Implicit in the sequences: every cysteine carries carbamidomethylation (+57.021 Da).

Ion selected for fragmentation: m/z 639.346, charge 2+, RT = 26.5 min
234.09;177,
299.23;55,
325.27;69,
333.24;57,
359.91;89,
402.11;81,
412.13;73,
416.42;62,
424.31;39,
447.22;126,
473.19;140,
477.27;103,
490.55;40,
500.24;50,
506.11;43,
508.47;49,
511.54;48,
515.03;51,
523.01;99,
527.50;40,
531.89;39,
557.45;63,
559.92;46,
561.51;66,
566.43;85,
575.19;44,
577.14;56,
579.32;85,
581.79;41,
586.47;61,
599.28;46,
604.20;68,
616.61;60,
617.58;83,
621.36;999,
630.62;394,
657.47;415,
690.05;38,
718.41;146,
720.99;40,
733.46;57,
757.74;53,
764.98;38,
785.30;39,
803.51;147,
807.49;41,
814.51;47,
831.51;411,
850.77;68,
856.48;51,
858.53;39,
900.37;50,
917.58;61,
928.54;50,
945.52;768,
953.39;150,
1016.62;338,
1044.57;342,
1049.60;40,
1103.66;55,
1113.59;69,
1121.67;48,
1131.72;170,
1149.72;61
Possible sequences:
- RFTTDPINVSK: firm, 99%
Modifications: none; Calculated monoisotopic mass: 1276.6776 Da; Matched intensity: 68%; Cleavages seen: 7 of 10; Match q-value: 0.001; Measured neutral mass: 1276.677 Da; Stretches of unproven order: F2-D5
Annotation:
234.09  y2
333.24  y3
359.91  b6²⁺
447.22  y4
473.19  b8²⁺
523.01  b9²⁺
566.43  b10²⁺
621.36  b5
630.62  precursor-H2O²⁺
657.47  y6
718.41  b6
803.51  a7
814.51  b7-NH3
831.51  b7
856.48  y8-NH3
928.54  b8-NH3
945.52  b8
1016.62  a9
1044.57  b9
1113.59  b10-H2O
1121.67  y10
1131.72  b10

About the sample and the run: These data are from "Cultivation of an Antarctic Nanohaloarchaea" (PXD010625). Experimental condition: run type: fraction series; organism: Candidatus Nanohaloarchaeum antarcticus with Halorubrum lacusprofundi (enrichment co-culture); material: cells (whole cell protein extract); extract: SDS-PAGE gel slice, in-gel trypsin digest; fraction: gel slice 175-315 kDa. The protease used was trypsin. MS instrument: Orbitrap Fusion Lumos. Low-resolution MS/MS; allow 0.5 m/z on fragment masses.